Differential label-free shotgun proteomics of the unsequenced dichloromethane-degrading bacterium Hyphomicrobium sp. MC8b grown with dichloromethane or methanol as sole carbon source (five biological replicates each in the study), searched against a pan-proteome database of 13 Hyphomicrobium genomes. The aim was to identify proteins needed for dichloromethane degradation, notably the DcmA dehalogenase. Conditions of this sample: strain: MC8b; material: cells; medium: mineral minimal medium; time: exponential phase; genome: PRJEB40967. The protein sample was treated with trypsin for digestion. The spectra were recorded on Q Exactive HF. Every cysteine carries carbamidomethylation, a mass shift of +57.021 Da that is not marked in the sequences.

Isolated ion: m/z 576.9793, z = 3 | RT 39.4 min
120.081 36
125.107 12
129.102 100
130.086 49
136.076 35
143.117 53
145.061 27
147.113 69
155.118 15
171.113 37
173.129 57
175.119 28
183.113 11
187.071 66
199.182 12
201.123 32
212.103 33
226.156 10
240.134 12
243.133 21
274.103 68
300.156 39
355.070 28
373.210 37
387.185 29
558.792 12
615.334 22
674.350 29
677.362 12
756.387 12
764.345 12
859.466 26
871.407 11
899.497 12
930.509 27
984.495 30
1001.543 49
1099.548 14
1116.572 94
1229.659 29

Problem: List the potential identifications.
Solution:
1. LSGELLDAANNRGTAVK - 0.99

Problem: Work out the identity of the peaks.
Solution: 129.102 y1-H2O, 1116.572 y11, 147.113 y1, 274.103 int(SGE), 187.071 int(GE), 173.129 a2, 143.117 int(AV-CO), 130.086 y1-NH3, 1001.543 y10, 300.156 int(GEL), 171.113 int(AV), 201.123 b2, 984.495 b10, 1229.659 y12, 387.185 b4, 930.509 y9, 145.061 int(SG), 859.466 y8, 615.334 y12 2+, 243.133 int(EL), 1099.548 y11-NH3, 558.792 y11 2+, 240.134 b3-H2O, 756.387 y15-NH3 2+, 183.113 b2-H2O

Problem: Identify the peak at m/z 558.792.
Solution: The peak at m/z 558.792 comes from y11 2+, that is, the last 11 residues (DAANNRGTAVK), charge 2+.

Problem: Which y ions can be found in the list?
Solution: y1, y8, y9, y10, y11 and y12.

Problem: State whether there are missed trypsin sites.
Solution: 1, after R12.